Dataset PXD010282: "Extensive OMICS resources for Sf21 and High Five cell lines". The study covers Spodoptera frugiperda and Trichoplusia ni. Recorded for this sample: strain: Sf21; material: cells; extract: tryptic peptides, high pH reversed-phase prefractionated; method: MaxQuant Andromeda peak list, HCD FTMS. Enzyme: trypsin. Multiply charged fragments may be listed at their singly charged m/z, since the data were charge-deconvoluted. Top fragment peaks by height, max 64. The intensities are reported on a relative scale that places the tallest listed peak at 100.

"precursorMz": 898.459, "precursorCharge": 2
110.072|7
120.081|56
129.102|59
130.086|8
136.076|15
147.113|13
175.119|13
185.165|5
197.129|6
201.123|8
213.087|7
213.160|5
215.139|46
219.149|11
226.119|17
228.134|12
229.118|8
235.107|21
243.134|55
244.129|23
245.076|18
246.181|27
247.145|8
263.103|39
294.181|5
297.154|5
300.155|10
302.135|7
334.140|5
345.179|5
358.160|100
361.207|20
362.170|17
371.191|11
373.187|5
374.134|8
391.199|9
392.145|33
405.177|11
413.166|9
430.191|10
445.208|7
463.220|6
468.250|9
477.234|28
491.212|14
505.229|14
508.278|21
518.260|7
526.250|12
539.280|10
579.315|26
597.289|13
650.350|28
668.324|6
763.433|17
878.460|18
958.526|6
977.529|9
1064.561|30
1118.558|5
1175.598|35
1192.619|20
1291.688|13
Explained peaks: 120.081 immonium F | 201.123 internal DI-CO | 215.139 a2 | 219.149 internal FV-CO | 228.134 internal VQ | 229.118 internal DI | 235.107 internal DF-CO | 243.134 b2 | 244.129 internal N(+0.98)K | 245.076 internal ED | 246.181 y2 | 247.145 internal FV | 263.103 internal DF | 300.155 internal DIA | 302.135 internal SVD | 334.140 internal AFN(+0.98) | 358.160 b3 | 361.207 y3 | 362.170 internal DFV | 371.191 internal DIAA | 374.134 internal EDF-H2O | 391.199 internal FN(+0.98)K | 392.145 internal EDF | 405.177 internal AAFN(+0.98) | 430.191 internal QSVD | 477.234 a4 | 491.212 internal EDFV | 505.229 b4 | 508.278 y4 | 579.315 y5 | 650.350 y6 | 763.433 y7 | 878.460 y8 | 977.529 y9 | 1064.561 y10 | 1175.598 y11-NH3 | 1192.619 y11 | 1291.688 y12
Candidates:
1) IEDFVQSVDIAAFN(+0.98)KV: almost certain
Modifications: deamidation on N14 | Elemental formula: C82H126N18O27 | Theoretical neutral mass: 1794.9040 Da | Cleavages seen: 13 of 15 | Protein match: Probable elongation factor 1-delta isoform X1 (LOC118279562, A0A2H1WYK3) | Residues: 251-266 | Protein's organism: Spodoptera frugiperda